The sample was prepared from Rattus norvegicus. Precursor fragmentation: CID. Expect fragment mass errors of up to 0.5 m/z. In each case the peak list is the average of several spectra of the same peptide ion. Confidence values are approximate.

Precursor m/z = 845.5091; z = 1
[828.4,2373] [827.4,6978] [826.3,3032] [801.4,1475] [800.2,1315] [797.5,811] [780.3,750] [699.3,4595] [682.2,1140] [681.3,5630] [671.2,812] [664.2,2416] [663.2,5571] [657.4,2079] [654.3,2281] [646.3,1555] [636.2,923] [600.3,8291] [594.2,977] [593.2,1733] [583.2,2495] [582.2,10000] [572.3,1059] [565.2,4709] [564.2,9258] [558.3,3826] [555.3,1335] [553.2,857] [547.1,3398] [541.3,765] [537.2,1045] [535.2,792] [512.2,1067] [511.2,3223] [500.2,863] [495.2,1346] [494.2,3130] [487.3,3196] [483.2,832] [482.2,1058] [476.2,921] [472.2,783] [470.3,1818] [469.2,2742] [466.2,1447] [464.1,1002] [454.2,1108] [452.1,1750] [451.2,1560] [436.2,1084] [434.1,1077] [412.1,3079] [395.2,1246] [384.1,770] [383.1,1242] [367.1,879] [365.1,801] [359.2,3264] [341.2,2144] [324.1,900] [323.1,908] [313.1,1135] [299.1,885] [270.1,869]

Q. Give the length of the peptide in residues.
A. It contains 8 residues.

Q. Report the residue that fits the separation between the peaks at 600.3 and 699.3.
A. Between the peaks lies a gap of 99.0, matching valine (V), for which the residue mass is 99.1.

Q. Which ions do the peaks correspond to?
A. 487.3: y4, 558.3: y5, 657.4: y6, 600.3: b6, 699.3: b7, 469.2: b5-18, 582.2: b6-18, 681.3: b7-18, 572.3: a6, 341.2: b4-18 or y3-18, 359.2: b4 or y3, 827.4: prec-18, 583.2: b6-18 M+1, 682.2: b7-18 M+1

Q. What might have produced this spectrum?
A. STVAQLVK (0.99)

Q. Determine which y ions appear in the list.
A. y4, y5 and y6.